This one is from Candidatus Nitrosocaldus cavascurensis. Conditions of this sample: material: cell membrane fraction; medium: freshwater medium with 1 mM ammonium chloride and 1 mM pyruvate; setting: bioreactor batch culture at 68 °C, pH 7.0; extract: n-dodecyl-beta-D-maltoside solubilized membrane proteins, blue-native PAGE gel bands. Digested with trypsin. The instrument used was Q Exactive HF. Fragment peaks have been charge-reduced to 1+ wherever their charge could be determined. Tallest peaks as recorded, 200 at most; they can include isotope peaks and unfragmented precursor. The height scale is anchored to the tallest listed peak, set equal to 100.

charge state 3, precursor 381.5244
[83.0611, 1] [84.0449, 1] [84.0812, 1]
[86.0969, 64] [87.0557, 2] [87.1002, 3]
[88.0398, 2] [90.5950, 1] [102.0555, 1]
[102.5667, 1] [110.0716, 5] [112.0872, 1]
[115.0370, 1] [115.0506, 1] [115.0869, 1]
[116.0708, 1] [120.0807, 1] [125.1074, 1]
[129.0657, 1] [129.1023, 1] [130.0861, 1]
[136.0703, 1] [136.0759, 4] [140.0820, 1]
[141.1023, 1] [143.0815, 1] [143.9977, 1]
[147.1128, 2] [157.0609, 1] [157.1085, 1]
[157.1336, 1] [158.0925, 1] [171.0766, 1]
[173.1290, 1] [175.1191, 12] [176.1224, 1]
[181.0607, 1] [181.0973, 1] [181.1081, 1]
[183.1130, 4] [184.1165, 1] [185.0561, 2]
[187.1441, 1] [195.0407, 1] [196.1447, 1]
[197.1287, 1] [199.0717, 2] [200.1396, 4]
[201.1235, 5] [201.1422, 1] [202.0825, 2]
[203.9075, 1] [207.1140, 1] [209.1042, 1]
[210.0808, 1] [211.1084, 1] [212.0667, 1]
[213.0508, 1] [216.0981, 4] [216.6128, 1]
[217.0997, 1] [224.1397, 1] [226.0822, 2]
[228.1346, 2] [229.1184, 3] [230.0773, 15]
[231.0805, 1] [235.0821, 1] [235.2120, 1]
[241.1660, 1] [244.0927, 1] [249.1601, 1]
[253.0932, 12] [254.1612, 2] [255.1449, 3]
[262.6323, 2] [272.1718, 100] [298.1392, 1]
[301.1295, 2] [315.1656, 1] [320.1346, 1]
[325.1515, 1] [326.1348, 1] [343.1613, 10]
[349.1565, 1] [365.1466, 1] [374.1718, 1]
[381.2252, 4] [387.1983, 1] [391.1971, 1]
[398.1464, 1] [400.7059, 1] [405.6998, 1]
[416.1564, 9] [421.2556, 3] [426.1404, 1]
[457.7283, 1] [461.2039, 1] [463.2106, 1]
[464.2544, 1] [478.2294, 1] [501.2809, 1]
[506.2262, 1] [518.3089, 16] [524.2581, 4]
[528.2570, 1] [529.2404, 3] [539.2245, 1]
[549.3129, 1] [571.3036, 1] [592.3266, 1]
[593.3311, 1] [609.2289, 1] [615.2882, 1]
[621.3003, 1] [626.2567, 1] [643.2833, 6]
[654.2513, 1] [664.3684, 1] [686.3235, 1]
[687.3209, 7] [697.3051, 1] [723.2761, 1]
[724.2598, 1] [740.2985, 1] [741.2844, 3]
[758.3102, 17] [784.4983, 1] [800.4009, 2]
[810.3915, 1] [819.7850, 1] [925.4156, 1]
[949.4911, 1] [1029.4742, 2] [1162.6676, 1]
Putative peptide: LDNLYHDPR, 99%
PTMs: none | Mass error: -0.2 ppm | Intensity explained: 72% | Backbone bonds with an ion: 8 of 8 | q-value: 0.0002 | Protein match: Tritrans,polycis-undecaprenyl-diphosphate synthase (geranylgeranyl-diphosphate specific) (uppS, A0A2K5APZ6) | Protein's organism: Candidatus Nitrosocaldus | Measured neutral mass: 1141.551 Da
Assigned peaks:
86.0969 → L/I immonium
87.0557 → N immonium
87.1002 → L/I immonium+i
88.0398 → D immonium
110.0716 → H immonium
112.0872 → R-NH3 immonium
136.0759 → Y immonium
157.1085 → y1-H2O
158.0925 → y1-NH3
175.1191 → y1
176.1224 → y1+i
200.1396 → int(NL-CO)
201.1235 → a2
201.1422 → int(NL-CO)+i
202.0825 → int(DN-CO)
211.1084 → b2-H2O
228.1346 → int(NL)
229.1184 → b2
230.0773 → int(DN)
231.0805 → int(DN)+i
253.0932 → int(HD)
254.1612 → y2-H2O
255.1449 → y2-NH3
262.6323 → y4²⁺
272.1718 → y2
301.1295 → int(YH)
315.1656 → a3
325.1515 → b3-H2O
326.1348 → b3-NH3
343.1613 → b3
387.1983 → y3
391.1971 → int(NLY)
400.7059 → y6²⁺
416.1564 → int(YHD)
457.7283 → y7²⁺
506.2262 → int(DNLY)
524.2581 → y4
528.2570 → int(NLYH)
529.2404 → int(LYHD)
687.3209 → y5
800.4009 → y6
1029.4742 → y8